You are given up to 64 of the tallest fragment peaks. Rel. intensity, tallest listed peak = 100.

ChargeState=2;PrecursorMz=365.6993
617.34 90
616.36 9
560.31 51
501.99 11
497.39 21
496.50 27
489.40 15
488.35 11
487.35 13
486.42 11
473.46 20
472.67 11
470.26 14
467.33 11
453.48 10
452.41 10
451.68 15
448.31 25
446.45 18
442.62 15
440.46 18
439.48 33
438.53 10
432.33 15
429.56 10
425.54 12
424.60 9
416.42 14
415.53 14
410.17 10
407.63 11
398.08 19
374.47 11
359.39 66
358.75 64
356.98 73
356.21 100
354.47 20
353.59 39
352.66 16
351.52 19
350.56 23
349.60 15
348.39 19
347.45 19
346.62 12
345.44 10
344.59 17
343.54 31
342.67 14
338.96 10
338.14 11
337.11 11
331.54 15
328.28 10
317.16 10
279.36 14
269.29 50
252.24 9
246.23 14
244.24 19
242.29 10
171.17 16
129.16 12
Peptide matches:
1) LGANMPK (prob. 98%)
Modifications: none
Mass error: -0.4 ppm
Share of listed intensity explained: 23%
Cleavages seen: 4 of 6
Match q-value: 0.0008
Residues whose order the peaks leave open: A3-N4, P6-K7
Assigned peaks:
244.24 → y2
560.31 → y5
617.34 → y6
171.17 → b2
356.21 → b4
487.35 → b5
129.16 → y1-H2O
470.26 → b5-NH3

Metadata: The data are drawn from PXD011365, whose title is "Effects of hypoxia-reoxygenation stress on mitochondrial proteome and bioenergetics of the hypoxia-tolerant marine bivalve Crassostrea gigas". The sample under study is from Magallana gigas. Experimental condition: material: gill mitochondria; extract: phosphoprotein-enriched mitochondrial proteins. For digestion, trypsin was used. Fragment masses are of low resolution, good to about 0.5 m/z.